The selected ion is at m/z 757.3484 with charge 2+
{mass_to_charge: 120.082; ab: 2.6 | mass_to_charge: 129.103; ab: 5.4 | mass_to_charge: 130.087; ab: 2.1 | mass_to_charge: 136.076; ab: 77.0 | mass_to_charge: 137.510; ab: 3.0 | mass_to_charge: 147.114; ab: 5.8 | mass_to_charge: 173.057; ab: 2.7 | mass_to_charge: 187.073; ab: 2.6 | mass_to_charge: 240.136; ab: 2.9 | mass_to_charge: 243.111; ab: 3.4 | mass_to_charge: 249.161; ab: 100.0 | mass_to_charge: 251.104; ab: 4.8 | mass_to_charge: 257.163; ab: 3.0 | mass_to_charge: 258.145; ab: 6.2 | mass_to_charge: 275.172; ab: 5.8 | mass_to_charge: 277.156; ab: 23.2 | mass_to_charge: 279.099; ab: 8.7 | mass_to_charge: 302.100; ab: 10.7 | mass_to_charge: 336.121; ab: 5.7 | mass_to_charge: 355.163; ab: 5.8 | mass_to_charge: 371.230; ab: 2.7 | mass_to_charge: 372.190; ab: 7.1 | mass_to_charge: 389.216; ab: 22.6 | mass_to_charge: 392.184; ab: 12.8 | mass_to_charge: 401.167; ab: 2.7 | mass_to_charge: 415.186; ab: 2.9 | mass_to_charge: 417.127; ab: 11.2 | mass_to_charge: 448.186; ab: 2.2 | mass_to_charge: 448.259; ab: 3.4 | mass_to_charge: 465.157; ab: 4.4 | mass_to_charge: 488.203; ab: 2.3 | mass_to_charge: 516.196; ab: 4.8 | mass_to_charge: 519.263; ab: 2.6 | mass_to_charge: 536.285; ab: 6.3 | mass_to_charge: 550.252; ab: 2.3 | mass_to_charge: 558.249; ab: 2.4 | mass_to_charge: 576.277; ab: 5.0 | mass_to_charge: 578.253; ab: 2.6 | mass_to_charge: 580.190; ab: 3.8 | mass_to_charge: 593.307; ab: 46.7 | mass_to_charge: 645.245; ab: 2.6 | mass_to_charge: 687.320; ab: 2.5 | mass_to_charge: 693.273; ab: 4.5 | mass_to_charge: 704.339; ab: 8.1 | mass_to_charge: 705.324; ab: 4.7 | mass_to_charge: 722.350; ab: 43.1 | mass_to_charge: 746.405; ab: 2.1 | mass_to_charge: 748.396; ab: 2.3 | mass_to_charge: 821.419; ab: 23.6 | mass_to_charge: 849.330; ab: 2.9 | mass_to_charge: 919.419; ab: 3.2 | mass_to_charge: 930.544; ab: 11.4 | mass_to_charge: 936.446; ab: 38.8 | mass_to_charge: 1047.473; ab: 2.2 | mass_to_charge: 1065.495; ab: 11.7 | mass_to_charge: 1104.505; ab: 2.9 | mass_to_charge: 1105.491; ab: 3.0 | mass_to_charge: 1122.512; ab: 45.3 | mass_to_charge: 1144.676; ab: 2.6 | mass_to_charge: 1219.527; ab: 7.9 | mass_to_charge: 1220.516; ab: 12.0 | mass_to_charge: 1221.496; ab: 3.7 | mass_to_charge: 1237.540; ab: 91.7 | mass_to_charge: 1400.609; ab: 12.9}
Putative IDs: {"LYDGEDVEGFNQK": "99%"}
Mods: none
Elemental formula: C66H96N16O25
Calculated mass: 1512.6733 Da
Precursor mass error: +5.9 ppm
Intensity explained: 91%
Bonds covered: 12 of 12
From protein: PrkA serine protein kinase C-terminal domain (DEACI_1900, A0A8S0XBH5)
Protein's organism: Acididesulfobacillus acetoxydans
Neutral mass: 1512.682 Da
Residues whose order the peaks leave open: none
Identified fragments: {"a2": 249.161, "y11": 1237.540, "imm. Y": 136.076, "y5": 593.307, "y10": 1122.512, "y6": 722.350, "y8": 936.446, "y7": 821.419, "b2": 277.156, "y3": 389.216, "y12": 1400.609, "b3": 392.184, "y11-NH3": 1220.516, "y9": 1065.495, "internal-DGED": 417.127, "internal-DGE": 302.100, "internal-YD": 279.099, "y6-H2O": 704.339, "y11-H2O": 1219.527, "y3-NH3": 372.190, "y4": 536.285, "y2-NH3": 258.145, "y2": 275.172, "y1": 147.114, "internal-YDG": 336.121, "y1-H2O": 129.103, "y5-NH3": 576.277, "internal-YD-CO": 251.104, "y6-NH3": 705.324, "b6": 693.273, "internal-NQ": 243.111, "y8-NH3": 919.419, "y10-NH3": 1105.491, "y2-H2O": 257.163, "y10-H2O": 1104.505, "internal-DG": 173.057, "internal-GEDV": 401.167, "y4-NH3": 519.263, "imm. F": 120.082, "b5": 578.253, "internal-GE": 187.073, "a5": 550.252, "y9-H2O": 1047.473, "internal-EGFN": 448.186, "y1-NH3": 130.087}
Probably co-isolated: EKITIPASKVPGFK (2+, m/z 757.96): b3 371.230, y4 448.259, y9 930.544, y11 1144.676

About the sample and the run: The sample was taken from Acididesulfobacillus acetoxydans. Sample conditions: strain: DSM 29876; material: cells; medium: anoxic basal medium with glycerol and yeast extract; time: mid-exponential phase; treatment: sulfate as electron acceptor (20 mM sulfate). Proteins were proteolysed with trypsin. Instrument: Orbitrap Exploris 480 (fragmentation by HCD).